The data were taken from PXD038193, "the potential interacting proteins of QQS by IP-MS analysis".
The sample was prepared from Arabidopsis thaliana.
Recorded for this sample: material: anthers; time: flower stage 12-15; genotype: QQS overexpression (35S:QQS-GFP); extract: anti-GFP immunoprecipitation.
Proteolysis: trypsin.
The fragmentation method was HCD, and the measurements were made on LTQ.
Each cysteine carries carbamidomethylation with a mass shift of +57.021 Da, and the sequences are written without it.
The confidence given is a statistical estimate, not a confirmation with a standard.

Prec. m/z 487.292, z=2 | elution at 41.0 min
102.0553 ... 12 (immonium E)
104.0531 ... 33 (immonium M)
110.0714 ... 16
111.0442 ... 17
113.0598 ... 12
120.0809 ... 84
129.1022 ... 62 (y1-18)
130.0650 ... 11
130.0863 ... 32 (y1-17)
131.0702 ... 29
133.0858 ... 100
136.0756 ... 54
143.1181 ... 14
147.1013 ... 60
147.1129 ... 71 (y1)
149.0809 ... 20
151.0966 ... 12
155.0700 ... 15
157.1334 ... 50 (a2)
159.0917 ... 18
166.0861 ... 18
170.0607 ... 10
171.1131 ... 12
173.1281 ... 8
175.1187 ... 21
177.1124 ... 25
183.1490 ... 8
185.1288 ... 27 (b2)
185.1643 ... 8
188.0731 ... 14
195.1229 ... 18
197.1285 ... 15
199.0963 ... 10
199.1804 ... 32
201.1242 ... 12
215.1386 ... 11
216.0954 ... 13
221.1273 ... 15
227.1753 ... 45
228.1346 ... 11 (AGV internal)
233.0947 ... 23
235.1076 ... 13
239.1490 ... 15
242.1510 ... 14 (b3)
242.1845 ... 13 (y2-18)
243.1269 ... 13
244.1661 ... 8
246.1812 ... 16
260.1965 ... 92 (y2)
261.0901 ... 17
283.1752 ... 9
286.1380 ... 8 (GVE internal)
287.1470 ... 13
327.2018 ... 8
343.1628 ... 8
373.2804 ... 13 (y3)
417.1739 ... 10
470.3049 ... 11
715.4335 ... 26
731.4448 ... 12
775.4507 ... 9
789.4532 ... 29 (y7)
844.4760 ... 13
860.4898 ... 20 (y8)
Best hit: LAGVEMILK
Assignment confidence: 99%
Explained intensity: 33%; Cleavages seen: 6 of 8; Measured neutral mass: 972.569 Da